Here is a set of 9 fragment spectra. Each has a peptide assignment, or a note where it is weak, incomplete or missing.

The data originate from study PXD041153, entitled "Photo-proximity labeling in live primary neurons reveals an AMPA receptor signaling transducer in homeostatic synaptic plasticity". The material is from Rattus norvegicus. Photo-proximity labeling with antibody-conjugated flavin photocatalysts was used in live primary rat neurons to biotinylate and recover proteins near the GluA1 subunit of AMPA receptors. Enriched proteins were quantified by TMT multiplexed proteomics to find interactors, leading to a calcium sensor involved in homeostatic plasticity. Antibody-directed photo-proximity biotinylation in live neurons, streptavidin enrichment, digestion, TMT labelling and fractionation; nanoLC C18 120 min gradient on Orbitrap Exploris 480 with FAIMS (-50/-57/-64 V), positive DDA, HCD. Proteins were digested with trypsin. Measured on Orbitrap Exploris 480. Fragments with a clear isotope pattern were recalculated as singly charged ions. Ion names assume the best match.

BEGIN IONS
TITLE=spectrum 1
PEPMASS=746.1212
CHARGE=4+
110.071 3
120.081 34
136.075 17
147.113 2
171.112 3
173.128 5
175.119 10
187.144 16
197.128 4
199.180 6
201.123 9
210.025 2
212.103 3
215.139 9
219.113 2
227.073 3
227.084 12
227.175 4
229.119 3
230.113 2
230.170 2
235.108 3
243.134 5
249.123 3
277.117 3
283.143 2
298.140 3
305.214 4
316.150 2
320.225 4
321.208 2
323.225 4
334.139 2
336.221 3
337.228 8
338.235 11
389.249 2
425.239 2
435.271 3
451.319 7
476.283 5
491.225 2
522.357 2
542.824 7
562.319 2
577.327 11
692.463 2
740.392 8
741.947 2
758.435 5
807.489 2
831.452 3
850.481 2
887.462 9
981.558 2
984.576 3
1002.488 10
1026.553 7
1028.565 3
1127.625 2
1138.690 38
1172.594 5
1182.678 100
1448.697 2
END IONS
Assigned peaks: 175.119 y1, 389.249 y3, 476.283 y4, 577.327 y5, 740.392 y6, 887.462 y7, 1002.488 y8, 1172.594 y10, 1448.697 y12, 215.139 b2, 197.128 b2-18, 187.144 a2, 298.140 int IDS-18, 316.150 int IDS, 334.139 int FEG, 120.081 imm(F), 136.075 imm(Y)
Peptide: TLSSSTQASLEIDSLFEGIDFYTSITR [90%]

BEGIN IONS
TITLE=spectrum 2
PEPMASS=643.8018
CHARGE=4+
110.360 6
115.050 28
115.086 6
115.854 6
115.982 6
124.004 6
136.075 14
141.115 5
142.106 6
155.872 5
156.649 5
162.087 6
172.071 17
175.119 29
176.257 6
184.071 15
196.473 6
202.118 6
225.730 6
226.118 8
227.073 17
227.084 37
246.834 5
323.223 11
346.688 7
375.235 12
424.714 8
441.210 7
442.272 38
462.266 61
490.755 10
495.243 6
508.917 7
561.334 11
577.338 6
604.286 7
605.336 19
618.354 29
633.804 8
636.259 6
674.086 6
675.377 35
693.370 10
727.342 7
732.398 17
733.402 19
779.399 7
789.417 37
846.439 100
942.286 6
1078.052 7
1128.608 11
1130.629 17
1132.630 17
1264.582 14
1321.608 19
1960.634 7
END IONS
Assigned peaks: 175.119 y1, 375.235 y3, 462.266 y4, 561.334 y5, 618.354 y6, 675.377 y7, 732.398 y8, 789.417 y9, 846.439 y10, 442.272 b1, 605.336 b2, 346.688 b3^2, 779.399 b4, 424.714 b5-18^2, 577.338 a2, 115.050 int GG, 172.071 int GGG, 136.075 imm(Y), 733.402 y8 M+1
Peptide: [+304.2071]-HYSSSRSGGGGGGGGC[+57.0215]GGGGGVSSLR selected as M+1 [90%]

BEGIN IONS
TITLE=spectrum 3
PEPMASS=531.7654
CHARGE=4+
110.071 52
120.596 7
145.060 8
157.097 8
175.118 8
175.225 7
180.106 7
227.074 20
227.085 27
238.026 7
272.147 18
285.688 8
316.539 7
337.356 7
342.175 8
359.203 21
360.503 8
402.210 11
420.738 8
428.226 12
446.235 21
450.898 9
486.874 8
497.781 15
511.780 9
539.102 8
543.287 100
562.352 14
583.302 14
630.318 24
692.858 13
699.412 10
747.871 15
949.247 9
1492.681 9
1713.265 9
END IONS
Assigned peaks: 175.118 y1, 359.203 y3, 180.106 y3^2, 446.235 y4, 543.287 y5, 272.147 y5^2, 630.318 y6, 562.352 b3, 699.412 b4, 583.302 b9^2, 747.871 b13^2, 342.175 y3-17, 428.226 y4-18, 145.060 int GS, 110.071 imm(H)
Peptide: [+304.2071]-SLGHGQHGSGSGQSPSPSR [90%]

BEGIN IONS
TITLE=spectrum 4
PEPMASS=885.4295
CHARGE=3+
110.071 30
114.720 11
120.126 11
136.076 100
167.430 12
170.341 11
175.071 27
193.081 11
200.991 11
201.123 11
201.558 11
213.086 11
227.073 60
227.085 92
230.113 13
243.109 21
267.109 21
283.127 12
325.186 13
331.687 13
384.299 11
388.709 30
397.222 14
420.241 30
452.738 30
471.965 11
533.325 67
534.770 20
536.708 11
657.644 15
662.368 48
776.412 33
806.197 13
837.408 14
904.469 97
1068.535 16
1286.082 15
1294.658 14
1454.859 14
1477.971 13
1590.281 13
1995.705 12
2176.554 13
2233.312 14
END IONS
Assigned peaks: 193.081 y2, 420.241 b1, 533.325 b2, 662.368 b3, 776.412 b4, 904.469 b5, 175.071 y2-18, 230.113 int TQ, 243.109 int NQ, 267.109 int EH, 110.071 imm(H), 136.076 imm(Y)
Peptide: [+304.2071]-DIENQYETQITQIEHEVSSS [90%]

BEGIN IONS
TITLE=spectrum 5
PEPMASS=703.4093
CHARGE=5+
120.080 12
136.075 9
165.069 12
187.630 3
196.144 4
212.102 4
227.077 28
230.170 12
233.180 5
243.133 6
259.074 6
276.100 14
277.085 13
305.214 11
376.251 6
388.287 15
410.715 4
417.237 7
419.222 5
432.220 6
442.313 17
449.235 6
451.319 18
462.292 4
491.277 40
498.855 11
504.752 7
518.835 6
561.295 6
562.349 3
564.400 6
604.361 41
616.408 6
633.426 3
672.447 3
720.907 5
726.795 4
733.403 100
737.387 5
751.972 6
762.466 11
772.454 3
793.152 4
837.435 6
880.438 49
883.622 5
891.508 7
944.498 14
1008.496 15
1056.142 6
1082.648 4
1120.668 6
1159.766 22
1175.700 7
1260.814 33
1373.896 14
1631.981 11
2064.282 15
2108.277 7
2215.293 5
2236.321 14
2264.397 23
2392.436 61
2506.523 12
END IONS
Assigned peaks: 451.319 y1, 883.622 y2, 442.313 y2^2, 498.855 y3^2, 1159.766 y4, 672.447 y6^2, 376.251 b1, 491.277 b2, 604.361 b3, 733.403 b4, 880.438 b5, 1008.496 b6, 944.498 b6-64, 243.133 int LE, 259.074 int EM[+15.9949]-18, 276.100 int M[+15.9949]Q, 277.085 int EM[+15.9949], 562.349 int K[+304.2071]E, 136.075 imm(Y), 305.214 tag ion
Peptide: [+304.2071]-ADLEM[+15.9949]QIENLK[+304.2071]EELAYLK[+304.2071]K[+304.2071] selected as M+2 [70%] / [+304.2071]-ADLEM[+15.9949]QIEN[+0.9840]LK[+304.2071]EELAYLK[+304.2071]K[+304.2071] selected as M+1 [30%]

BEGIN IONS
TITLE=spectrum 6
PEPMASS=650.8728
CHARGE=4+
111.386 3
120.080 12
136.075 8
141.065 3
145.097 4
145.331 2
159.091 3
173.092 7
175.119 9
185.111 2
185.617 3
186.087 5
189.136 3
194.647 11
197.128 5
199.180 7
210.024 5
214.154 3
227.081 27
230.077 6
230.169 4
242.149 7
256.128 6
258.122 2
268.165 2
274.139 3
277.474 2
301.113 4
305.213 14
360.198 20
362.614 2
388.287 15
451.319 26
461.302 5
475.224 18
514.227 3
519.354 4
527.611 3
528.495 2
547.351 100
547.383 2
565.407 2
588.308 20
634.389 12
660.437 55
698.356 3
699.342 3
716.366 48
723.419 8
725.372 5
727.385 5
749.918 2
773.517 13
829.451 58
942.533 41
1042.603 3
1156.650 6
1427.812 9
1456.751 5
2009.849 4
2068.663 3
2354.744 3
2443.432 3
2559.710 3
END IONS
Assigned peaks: 175.119 y1, 360.198 y3, 475.224 y4, 588.308 y5, 716.366 y6, 829.451 y7, 942.533 y8, 547.351 b2, 660.437 b3, 773.517 b4, 723.419 b11^2, 698.356 y6-18, 699.342 y6-17, 1427.812 b11-18, 519.354 a2, 145.097 int TA-28, 173.092 int TA, 186.087 int NA, 214.154 int LQ-28, 230.077 int DN, 242.149 int LQ, 256.128 int TAT-18, 274.139 int TAT, 301.113 int DNA, 305.213 tag ion
Peptide: NK[+304.2071]ILTATVDNANVLLQIDNAR [99%]

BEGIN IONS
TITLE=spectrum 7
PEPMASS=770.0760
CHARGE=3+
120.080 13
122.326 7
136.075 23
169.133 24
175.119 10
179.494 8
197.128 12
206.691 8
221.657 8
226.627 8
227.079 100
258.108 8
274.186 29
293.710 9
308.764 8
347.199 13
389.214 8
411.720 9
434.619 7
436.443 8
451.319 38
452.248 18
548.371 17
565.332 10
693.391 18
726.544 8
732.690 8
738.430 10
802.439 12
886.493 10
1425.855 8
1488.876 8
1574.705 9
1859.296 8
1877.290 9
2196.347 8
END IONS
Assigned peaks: 175.119 y1, 274.186 y2, 389.214 y3, 802.439 y7, 452.248 b1, 565.332 b2, 693.391 b3, 886.493 b5-64
Peptide: [+304.2071]-M[+15.9949]IQEQISNLEAQITDVR [90%]

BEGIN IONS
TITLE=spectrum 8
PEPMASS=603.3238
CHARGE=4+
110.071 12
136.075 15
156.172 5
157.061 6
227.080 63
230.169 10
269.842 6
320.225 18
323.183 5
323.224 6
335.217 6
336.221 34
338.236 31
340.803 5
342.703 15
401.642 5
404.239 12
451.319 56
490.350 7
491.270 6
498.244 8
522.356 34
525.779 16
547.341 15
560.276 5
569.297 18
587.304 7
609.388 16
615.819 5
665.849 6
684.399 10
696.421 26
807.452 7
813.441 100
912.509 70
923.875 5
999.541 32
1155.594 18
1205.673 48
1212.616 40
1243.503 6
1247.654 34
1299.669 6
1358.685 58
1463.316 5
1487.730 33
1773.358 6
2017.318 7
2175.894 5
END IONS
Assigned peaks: 451.319 y1, 522.356 y2, 609.388 y3, 696.421 y4, 547.341 b2, 684.399 b3, 342.703 b3^2, 813.441 b4, 912.509 b5, 999.541 b6, 587.304 b8^2, 615.819 b9^2, 1358.685 b10, 1487.730 b11, 807.452 y5-17, 491.270 b6-18^2, 1155.594 b8-18, 1212.616 b9-18, 110.071 imm(H)
Peptide: [+304.2071]-IEHEVSSSGQEVQSSAK[+304.2071] [99%]

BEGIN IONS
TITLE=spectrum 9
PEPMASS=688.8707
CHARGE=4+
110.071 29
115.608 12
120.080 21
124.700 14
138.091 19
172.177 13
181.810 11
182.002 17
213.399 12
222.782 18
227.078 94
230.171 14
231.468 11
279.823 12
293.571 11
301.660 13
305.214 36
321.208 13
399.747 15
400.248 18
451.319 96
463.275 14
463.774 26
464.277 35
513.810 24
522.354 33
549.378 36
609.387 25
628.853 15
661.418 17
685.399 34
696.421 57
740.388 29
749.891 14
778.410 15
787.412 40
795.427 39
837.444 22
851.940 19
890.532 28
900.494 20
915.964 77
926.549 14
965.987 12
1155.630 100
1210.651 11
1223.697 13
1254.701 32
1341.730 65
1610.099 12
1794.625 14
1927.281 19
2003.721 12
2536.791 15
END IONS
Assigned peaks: 451.319 y1, 522.354 y2, 609.387 y3, 696.421 y4, 749.891 y12^2, 1155.630 b7, 1254.701 b8, 1341.730 b9, 110.071 imm(H), 305.214 tag ion
Peptide: [+304.2071]-ITQIEHEVSSSGQEVQSSAK[+304.2071] [90%]